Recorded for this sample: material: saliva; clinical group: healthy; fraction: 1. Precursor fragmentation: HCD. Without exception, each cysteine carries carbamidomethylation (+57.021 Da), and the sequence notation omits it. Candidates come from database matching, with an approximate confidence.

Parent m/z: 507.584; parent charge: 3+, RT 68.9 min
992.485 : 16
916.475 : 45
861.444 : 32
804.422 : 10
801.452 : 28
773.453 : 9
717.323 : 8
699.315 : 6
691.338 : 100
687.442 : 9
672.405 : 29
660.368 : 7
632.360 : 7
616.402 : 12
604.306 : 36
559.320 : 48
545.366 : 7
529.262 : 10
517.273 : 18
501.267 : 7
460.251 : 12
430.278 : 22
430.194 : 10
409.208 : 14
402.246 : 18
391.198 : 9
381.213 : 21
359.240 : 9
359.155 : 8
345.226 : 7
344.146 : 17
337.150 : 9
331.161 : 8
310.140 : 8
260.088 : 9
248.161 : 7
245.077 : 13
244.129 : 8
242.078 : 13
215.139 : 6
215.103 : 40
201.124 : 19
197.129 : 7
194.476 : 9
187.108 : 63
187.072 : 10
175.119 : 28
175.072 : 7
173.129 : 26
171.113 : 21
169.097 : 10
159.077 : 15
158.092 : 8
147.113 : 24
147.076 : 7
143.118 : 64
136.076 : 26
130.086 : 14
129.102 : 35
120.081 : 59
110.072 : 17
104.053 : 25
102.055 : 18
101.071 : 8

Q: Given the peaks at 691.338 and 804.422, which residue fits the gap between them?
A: The gap is 113.084, which matches leucine or isoleucine (L/I), residue mass 113.084.

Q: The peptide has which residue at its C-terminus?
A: Residue: arginine (R).

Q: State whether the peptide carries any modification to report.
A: No, there is none to report.

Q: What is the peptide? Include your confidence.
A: AVDSGVMGISSDQVR [near certain, 99%]

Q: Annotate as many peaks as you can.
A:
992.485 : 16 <y9>
916.475 : 45 <none>
861.444 : 32 <y8>
804.422 : 10 <y7>
801.452 : 28 <none>
773.453 : 9 <none>
717.323 : 8 <b8>
699.315 : 6 <b8-18>
691.338 : 100 <y6>
687.442 : 9 <none>
672.405 : 29 <none>
660.368 : 7 <none>
632.360 : 7 <none>
616.402 : 12 <none>
604.306 : 36 <y5>
559.320 : 48 <none>
545.366 : 7 <none>
529.262 : 10 <b6>
517.273 : 18 <y4>
501.267 : 7 <a6>
460.251 : 12 <none>
430.278 : 22 <none>
430.194 : 10 <b5>
409.208 : 14 <none>
402.246 : 18 <y3>
391.198 : 9 <none>
381.213 : 21 <none>
359.240 : 9 <none>
359.155 : 8 <internal VDSG>
345.226 : 7 <none>
344.146 : 17 <none>
337.150 : 9 <none>
331.161 : 8 <none>
310.140 : 8 <none>
260.088 : 9 <internal DSG>
248.161 : 7 <none>
245.077 : 13 <none>
244.129 : 8 <internal SGV>
242.078 : 13 <internal DSG-18>
215.139 : 6 <none>
215.103 : 40 <none>
201.124 : 19 <none>
197.129 : 7 <none>
194.476 : 9 <none>
187.108 : 63 <none>
187.072 : 10 <none>
175.119 : 28 <y1>
175.072 : 7 <none>
173.129 : 26 <none>
171.113 : 21 <b2>
169.097 : 10 <none>
159.077 : 15 <none>
158.092 : 8 <y1-17>
147.113 : 24 <none>
147.076 : 7 <none>
143.118 : 64 <a2>
136.076 : 26 <none>
130.086 : 14 <none>
129.102 : 35 <none>
120.081 : 59 <none>
110.072 : 17 <none>
104.053 : 25 <immonium M>
102.055 : 18 <none>
101.071 : 8 <immonium Q>

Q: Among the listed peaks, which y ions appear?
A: y1, y3, y4, y5, y6, y7, y8 and y9.

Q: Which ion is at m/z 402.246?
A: Peak m/z 402.246 -> y3: the last 3 residues (QVR), charge 1+.